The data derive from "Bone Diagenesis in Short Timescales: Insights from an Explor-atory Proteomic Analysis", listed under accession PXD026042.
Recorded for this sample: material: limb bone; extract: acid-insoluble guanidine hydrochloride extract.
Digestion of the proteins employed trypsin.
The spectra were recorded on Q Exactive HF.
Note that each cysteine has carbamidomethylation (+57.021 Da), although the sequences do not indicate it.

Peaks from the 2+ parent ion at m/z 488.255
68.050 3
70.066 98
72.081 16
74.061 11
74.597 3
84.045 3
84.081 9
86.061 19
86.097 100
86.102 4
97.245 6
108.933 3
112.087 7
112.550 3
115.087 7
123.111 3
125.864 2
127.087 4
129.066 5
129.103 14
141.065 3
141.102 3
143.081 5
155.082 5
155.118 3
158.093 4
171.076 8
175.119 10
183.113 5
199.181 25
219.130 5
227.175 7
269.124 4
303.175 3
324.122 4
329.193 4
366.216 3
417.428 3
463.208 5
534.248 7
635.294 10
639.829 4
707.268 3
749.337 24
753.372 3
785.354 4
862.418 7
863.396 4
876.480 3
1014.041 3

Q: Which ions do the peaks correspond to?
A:
| m/z | ion |
|---|---|
| 175.12 | y(1) +R |
| 303.18 | y(2) +Q |
| 463.21 | y(3) +C |
| 534.25 | y(4) +A |
| 635.29 | y(5) +T |
| 749.34 | y(6) +N |
| 862.42 | y(7) +L |
| 227.18 | b(2) +IL |
| 158.09 | y(1)-NH3 |
| 199.18 | a(2) |
| 74.06 | imm. T |
| 84.05 | imm. Q-NH3 |
| 86.10 | imm. L/I |
| 112.09 | imm. R-NH3 |

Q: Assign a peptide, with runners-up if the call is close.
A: ILNTACQR
Assignment confidence: secure
Could also be: none

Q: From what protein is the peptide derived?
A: Proprotein convertase subtilisin/kexin type 9 (Pcsk9, P59996, Rattus norvegicus), residues 295 to 302.

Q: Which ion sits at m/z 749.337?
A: Identity of m/z 749.337: y(6) - the last 6 residues (NTACQR), charge 1+.

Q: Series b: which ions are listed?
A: b2.